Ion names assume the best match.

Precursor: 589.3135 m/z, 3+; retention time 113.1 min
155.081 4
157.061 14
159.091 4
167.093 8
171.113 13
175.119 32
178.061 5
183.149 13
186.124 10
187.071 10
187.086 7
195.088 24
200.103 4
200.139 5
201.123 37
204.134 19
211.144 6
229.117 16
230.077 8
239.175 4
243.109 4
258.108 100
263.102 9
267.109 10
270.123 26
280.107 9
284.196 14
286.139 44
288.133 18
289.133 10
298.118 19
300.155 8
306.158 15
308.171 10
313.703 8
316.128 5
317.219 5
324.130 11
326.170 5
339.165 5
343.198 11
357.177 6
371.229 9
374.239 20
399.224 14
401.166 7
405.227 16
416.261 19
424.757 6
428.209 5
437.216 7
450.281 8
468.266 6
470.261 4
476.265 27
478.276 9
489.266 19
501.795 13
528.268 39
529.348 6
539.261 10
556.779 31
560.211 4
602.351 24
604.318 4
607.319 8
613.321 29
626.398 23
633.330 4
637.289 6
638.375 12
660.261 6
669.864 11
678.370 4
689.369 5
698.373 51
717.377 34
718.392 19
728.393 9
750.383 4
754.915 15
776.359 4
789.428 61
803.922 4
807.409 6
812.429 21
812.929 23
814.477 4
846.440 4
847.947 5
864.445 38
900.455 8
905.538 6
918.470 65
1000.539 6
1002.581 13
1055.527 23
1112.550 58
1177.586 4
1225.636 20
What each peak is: 167.093: int(GH-CO) | 171.113: int(LG) | 175.119: y1 | 187.071: int(AD) | 195.088: int(GH) | 201.123: int(DL-CO) | 229.117: int(DL) | 258.108: b3 | 267.109: int(HE) | 284.196: int(LGL) | 286.139: int(DLG) | 289.133: y2-NH3 | 300.155: int(ADL) | 306.158: y2 | 308.171: int(LGH) | 324.130: int(GHE) | 357.177: int(ADLG) | 399.224: int(DLGL) | 405.227: y3 | 428.209: b5 | 437.216: int(LGHE) | 476.265: y4 | 528.268: y9++ | 556.779: y10++ | 604.318: y11-H2O++ | 613.321: y11++ | 669.864: y12++ | 689.369: y13-H2O++ | 698.373: y13++ | 718.392: y6 | 754.915: y14++ | 789.428: y7 | 803.922: y15-NH3++ | 812.429: y15++ | 812.929: y15++ iso1 | 847.947: y16++ | 900.455: y8-H2O | 918.470: y8 | 1055.527: y9 | 1112.550: y10 | 1177.586: b12 | 1225.636: y11
Rank 1: AADLGLLGHEAELAVMR (near certain)
Modified residues: none | Monoisotopic mass: 1764.9193 Da | Explained intensity: 61% | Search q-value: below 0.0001 | Neutral mass: 1764.919 Da
Apparently also in the isolation window: EWFDLDGIGK/2 at m/z 590.29, with 204.134: y2 | 316.128: b2 | 317.219: y3 | 374.239: y4 | 489.266: y5 | 602.351: y6 | 717.377: y7 | 864.445: y8

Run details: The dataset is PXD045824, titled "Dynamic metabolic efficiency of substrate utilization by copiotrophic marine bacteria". Species in the dataset: Alteromonas macleodii and Ruegeria pomeroyi DSS-3. Recorded for this sample: strain: DSS-3; material: cells; medium: acetate. The protease used was trypsin. Mass spectrometer used: Orbitrap Fusion.